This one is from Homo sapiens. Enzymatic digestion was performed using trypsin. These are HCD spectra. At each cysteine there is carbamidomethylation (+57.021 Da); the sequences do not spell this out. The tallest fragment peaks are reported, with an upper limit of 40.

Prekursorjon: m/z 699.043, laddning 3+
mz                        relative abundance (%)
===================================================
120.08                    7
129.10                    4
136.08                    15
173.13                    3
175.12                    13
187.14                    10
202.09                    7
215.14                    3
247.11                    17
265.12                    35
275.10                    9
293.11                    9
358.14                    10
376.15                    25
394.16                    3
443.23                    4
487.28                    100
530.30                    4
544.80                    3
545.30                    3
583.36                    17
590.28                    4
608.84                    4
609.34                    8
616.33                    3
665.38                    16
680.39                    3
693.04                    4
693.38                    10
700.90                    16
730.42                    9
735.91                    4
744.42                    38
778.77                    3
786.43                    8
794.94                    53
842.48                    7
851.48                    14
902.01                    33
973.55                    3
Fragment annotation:
| m/z | ion |
|---|---|
| 175.12 | y1 +R |
| 583.36 | y5 |
| 730.42 | y6 +F |
| 973.55 | y8 +SR |
| 487.28 | y8++ |
| 544.80 | y9++ +D |
| 608.84 | y10++ +K |
| 665.38 | y11++ +L |
| 700.90 | y12++ +A |
| 744.42 | y13++ +S |
| 794.94 | y14++ +T |
| 851.48 | y15++ +L |
| 902.01 | y16++ +T |
| 293.11 | b2 +EY |
| 394.16 | b3 +T |
| 786.43 | y14-NH3++ |
| 842.48 | y15-H2O++ |
| 275.10 | b2-H2O |
| 376.15 | b3-H2O |
| 590.28 | b5-H2O |
| 265.12 | a2 |
| 693.04 | p-H2O+++ |
| 187.14 | internal-TL-CO |
| 215.14 | internal-TL |
| 120.08 | imm(F) |
| 136.08 | imm(Y) |
| 545.30 | y9++ 13C |
Proposed peptide: EYTLTSALKDSRFPPLTR
Match confidence: firm, 99%
PTMs: none
Chemical formula: C94H151N25O29
Theoretical neutral mass: 2094.1110 Da
Intensity explained: 85%
Taxon: Homo sapiens
Stretches of unproven order: E1-Y2, S11-R12, P14-T17